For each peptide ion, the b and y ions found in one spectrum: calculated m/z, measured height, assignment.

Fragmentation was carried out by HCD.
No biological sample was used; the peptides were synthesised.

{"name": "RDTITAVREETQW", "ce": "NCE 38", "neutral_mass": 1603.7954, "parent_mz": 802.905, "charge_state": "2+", "mz": [205.097, 272.135, 333.156, 373.183, 379.214, 457.264, 486.267, 521.786, 586.307, 587.315, 636.831, 658.352, 700.860, 757.420, 848.390, 947.458, 1018.495, 1119.543, 1232.627, 1333.675, 1448.702], "rel": [290, 1000, 120, 170, 60, 410, 210, 180, 540, 270, 240, 840, 390, 640, 140, 130, 200, 490, 200, 480, 180], "assignment": ["y1", "b2", "y2", "b3", "b7 2+", "b8 2+", "b4", "b9 2+", "b10 2+", "b5", "b11 2+", "b6", "b12 2+", "b7", "y6", "y7", "y8", "y9", "y10", "y11", "y12"]}

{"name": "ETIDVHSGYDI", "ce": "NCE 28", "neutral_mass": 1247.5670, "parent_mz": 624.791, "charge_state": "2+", "mz": [132.102, 231.098, 247.129, 509.746, 691.305, 695.336, 790.373, 839.389, 905.400, 1002.453, 1018.484, 1117.480, 1119.532], "rel": [900, 357, 929, 86, 400, 57, 314, 100, 1000, 143, 686, 357, 71], "assignment": ["y1", "b2", "y2", "y9 2+", "y6", "b6", "y7", "b8", "y8", "b9", "y9", "b10", "y10"]}

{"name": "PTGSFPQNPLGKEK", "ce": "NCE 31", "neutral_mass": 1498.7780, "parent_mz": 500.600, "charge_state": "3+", "mz": [147.113, 199.108, 256.129, 276.155, 336.208, 343.161, 393.229, 404.250, 461.272, 490.230, 505.785, 574.356, 579.319, 587.282, 622.835, 651.346, 671.409, 701.870, 715.341, 785.452, 829.384, 913.510, 1010.563], "rel": [70, 140, 60, 60, 400, 120, 60, 30, 330, 730, 390, 180, 90, 150, 40, 240, 1000, 280, 190, 380, 100, 60, 230], "assignment": ["y1", "b2", "b3", "y2", "y6 2+", "b4", "y7 2+", "y3", "y4", "b5", "y9 2+", "y5", "y10 2+", "b6", "y11 2+", "y12 2+", "y6", "y13 2+", "b7", "y7", "b8", "y8", "y9"]}

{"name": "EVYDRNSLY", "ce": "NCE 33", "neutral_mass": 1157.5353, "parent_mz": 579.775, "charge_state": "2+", "mz": [182.081, 229.118, 295.165, 432.696, 652.341, 663.310, 767.368, 777.353, 864.385, 930.432, 977.469, 1029.500], "rel": [690, 160, 80, 20, 140, 20, 300, 50, 330, 1000, 160, 30], "assignment": ["y1", "b2", "y2", "b7 2+", "y5", "b5", "y6", "b6", "b7", "y7", "b8", "y8"]}

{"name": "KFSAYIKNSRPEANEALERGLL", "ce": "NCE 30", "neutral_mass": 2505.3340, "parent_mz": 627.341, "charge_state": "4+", "mz": [132.102, 350.721, 458.309, 536.283, 579.297, 587.351, 597.303, 599.659, 602.976, 700.435, 710.387, 711.380, 734.399, 744.397, 746.899, 771.472, 777.915, 792.420, 793.420, 803.920, 834.937, 868.442, 898.984, 900.515, 903.960, 955.526], "rel": [928, 143, 143, 214, 357, 643, 286, 143, 214, 1000, 286, 286, 71, 286, 143, 500, 143, 357, 786, 428, 643, 428, 286, 143, 143, 71], "assignment": ["y1", "y6 2+", "y4", "b14 3+", "b15 3+", "y5", "b5", "y16 3+", "b16 3+", "y6", "b6", "b12 2+", "y13 2+", "y20 3+", "b13 2+", "y7", "y14 2+", "b21 3+", "y21 3+", "b14 2+", "y15 2+", "b15 2+", "y16 2+", "y8", "b16 2+", "y17 2+"]}

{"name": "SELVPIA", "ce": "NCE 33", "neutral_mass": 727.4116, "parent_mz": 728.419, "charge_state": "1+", "mz": [203.139, 217.082, 300.192, 330.166, 399.260, 429.234], "rel": [90, 590, 1000, 840, 40, 40], "assignment": ["y2", "b2", "y3", "b3", "y4", "b4"]}

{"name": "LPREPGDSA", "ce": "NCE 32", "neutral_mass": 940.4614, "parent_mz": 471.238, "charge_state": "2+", "mz": [177.087, 383.198, 414.696, 426.714, 446.188, 496.288, 650.362, 731.332, 765.389, 828.385, 852.421], "rel": [520, 220, 140, 60, 90, 160, 170, 200, 1000, 830, 140], "assignment": ["y2", "b7 2+", "y8 2+", "b8 2+", "y5", "b4", "b6", "y7", "b7", "y8", "b8"]}

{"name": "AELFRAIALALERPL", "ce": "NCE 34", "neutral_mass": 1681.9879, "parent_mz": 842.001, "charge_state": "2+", "mz": [201.087, 229.155, 314.171, 385.256, 401.235, 436.753, 461.239, 493.295, 514.298, 528.814, 585.356, 611.885, 617.341, 627.382, 685.419, 688.378, 698.420, 727.928, 741.961, 776.454, 801.462, 806.483, 811.504, 872.499, 882.541, 985.583, 995.625, 1056.620, 1066.662, 1169.704, 1298.747], "rel": [280, 560, 230, 230, 20, 30, 30, 50, 60, 30, 20, 40, 150, 80, 110, 50, 160, 1000, 690, 50, 60, 10, 160, 110, 300, 130, 160, 210, 270, 100, 190], "assignment": ["b2", "y2", "b3", "y3", "b7 2+", "b8 2+", "b4", "b9 2+", "y4", "b10 2+", "b11 2+", "y11 2+", "b5", "y5", "y12 2+", "b6", "y6", "b13 2+", "y13 2+", "b14 2+", "b7", "y14 2+", "y7", "b8", "y8", "b9", "y9", "b10", "y10", "b11", "b12"]}

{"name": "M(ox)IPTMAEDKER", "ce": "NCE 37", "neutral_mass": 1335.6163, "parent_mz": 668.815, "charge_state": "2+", "mz": [175.119, 261.127, 304.162, 358.180, 374.185, 432.257, 439.705, 490.229, 538.756, 547.283, 676.326, 747.363, 878.404, 979.451, 1033.469, 1076.504, 1189.588], "rel": [160, 80, 30, 10, 20, 300, 40, 50, 160, 110, 100, 230, 280, 260, 10, 1000, 20], "assignment": ["y1", "b2", "y2", "b3", "y6 2+", "y3", "y7 2+", "y8 2+", "y9 2+", "y4", "y5", "y6", "y7", "y8", "b9", "y9", "y10"]}

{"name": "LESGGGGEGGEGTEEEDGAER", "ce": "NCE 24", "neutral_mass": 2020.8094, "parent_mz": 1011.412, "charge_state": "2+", "mz": [175.119, 243.134, 304.162, 330.166, 375.199, 387.187, 432.220, 444.209, 501.230, 547.247, 558.252, 676.290, 687.294, 744.316, 761.300, 789.811, 801.337, 805.332, 818.322, 846.833, 890.349, 930.380, 934.375, 954.870, 987.401, 1035.422, 1088.449, 1092.444, 1217.492, 1221.487, 1278.508, 1335.530, 1346.534, 1464.572, 1475.577, 1521.594, 1578.615, 1590.604, 1635.636, 1692.658, 1718.662, 1779.690, 1847.705], "rel": [80, 80, 70, 30, 20, 20, 180, 30, 40, 120, 40, 120, 170, 60, 30, 50, 40, 150, 100, 240, 1000, 160, 130, 80, 40, 80, 40, 400, 50, 90, 140, 390, 40, 70, 40, 90, 70, 70, 40, 40, 20, 50, 30], "assignment": ["y1", "b2", "y2", "b3", "y3", "b4", "y4", "b5", "b6", "y5", "b7", "y6", "b8", "b9", "y15 2+", "y16 2+", "b10", "y7", "y17 2+", "y18 2+", "y19 2+", "b11", "y8", "y20 2+", "b12", "y9", "b13", "y10", "b14", "y11", "y12", "y13", "b15", "y14", "b16", "y15", "y16", "b17", "y17", "y18", "b19", "y19", "b20"]}

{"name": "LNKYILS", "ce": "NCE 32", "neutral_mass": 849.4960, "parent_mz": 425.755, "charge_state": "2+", "mz": [106.050, 219.134, 228.134, 356.229, 519.293, 623.376, 632.377, 737.419, 745.461], "rel": [470, 270, 150, 340, 1000, 130, 760, 120, 60], "assignment": ["y1", "y2", "b2", "b3", "b4", "y5", "b5", "y6", "b6"]}